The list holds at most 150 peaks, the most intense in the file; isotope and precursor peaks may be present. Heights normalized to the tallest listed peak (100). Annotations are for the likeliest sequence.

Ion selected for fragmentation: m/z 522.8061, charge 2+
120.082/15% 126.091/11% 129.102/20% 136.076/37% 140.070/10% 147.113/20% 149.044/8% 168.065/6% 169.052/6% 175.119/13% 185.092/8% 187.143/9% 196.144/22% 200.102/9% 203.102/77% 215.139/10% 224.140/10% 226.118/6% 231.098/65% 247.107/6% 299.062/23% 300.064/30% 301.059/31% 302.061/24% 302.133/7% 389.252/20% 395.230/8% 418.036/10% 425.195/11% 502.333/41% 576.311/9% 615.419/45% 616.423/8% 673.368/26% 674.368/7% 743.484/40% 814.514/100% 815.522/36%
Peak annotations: 175.119: y1, 389.252: y3, 502.333: y4, 615.419: y5, 743.484: y6, 814.514: y7, 231.098: b2, 302.133: b3, 203.102: a2, 187.143: int. LT-CO, 200.102: int. AQ, 215.139: int. LT, 616.423: y5 13C, 815.522: y7 13C
Leading candidate: TEAQLLLTR, 99%
PTMs: none | Calculated mass: 1043.5975 Da | Precursor error: +0.1 ppm | Explained intensity: 57% | Backbone bonds with an ion: 6 of 8 | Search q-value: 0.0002 | Observed mass: 1043.598 Da | Residues whose order the peaks leave open: T1-E2, L7-T8

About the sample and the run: In terms of species, the sample is from Canis lupus familiaris. The sample: strain: MDCK; material: small extracellular vesicles (100,000 g pellet) from conditioned medium; medium: culture medium without fetal bovine serum. Proteins were cut into peptides with trypsin. Which instrument? Q Exactive.